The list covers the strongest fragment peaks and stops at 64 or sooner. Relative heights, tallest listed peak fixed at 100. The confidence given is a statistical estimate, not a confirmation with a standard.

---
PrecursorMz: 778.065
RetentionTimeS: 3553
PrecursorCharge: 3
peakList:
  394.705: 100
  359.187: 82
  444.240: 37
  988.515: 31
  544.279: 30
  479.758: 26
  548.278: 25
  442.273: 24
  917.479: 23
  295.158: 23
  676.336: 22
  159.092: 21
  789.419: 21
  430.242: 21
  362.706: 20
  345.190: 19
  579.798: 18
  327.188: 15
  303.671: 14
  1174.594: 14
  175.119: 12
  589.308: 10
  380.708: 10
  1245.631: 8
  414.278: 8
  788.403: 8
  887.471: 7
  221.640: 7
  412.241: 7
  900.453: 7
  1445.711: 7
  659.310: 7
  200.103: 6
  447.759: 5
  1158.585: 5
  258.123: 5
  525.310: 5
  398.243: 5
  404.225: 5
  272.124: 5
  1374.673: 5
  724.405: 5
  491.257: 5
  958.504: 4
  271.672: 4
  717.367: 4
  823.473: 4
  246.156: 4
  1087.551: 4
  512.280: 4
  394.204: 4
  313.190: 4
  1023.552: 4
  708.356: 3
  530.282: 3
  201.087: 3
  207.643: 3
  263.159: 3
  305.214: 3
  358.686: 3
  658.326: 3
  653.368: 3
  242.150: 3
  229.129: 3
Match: [TMTpro]-HM[Oxidation]QAVAEAWAQLQGSSAAR
ID confidence: 0.99
Explained intensity: 82%
Bond coverage: 17 of 18
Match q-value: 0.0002
Taxon: Rattus norvegicus
Precursor neutral mass: 2331.173 Da
Identified fragments: 175.119 (y1 +R) | 246.156 (y2 +A) | 404.225 (y4 +SA) | 491.257 (y5 +S) | 548.278 (y6 +G) | 676.336 (y7 +Q) | 789.419 (y8 +L) | 917.479 (y9 +Q) | 988.515 (y10 +A) | 1174.594 (y11 +W) | 1245.631 (y12 +A) | 1374.673 (y13 +E) | 1445.711 (y14 +A) | 442.273 (b1 +[TMTpro]-H) | 221.640 (b1²⁺) | 589.308 (b2 +M[Oxidation]) | 295.158 (b2²⁺) | 717.367 (b3 +Q) | 359.187 (b3²⁺) | 788.403 (b4 +A) | 394.705 (b4²⁺) | 887.471 (b5 +V) | 444.240 (b5²⁺) | 958.504 (b6 +A) | 479.758 (b6²⁺) | 1087.551 (b7 +E) | 544.279 (b7²⁺) | 1158.585 (b8 +A) | 579.798 (b8²⁺) | 708.356 (b10²⁺ +WA) | 229.129 (y2-NH3) | 658.326 (y7-H2O) | 659.310 (y7-NH3) | 900.453 (y9-NH3) | 525.310 (b2-CH4SO) | 653.368 (b3-CH4SO) | 724.405 (b4-CH4SO) | 823.473 (b5-CH4SO) | 1023.552 (b7-CH4SO) | 414.278 (a1) | 200.103 (internal QA) | 201.087 (internal AE) | 242.150 (internal QL) | 258.123 (internal AW) | 272.124 (internal AEA) | 159.092 (imm(W)) | 305.214 (whole tag)

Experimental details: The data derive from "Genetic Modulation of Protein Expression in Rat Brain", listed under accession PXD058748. Species of origin: Rattus norvegicus. The digesting enzyme was trypsin. Measured on Orbitrap Fusion (HCD).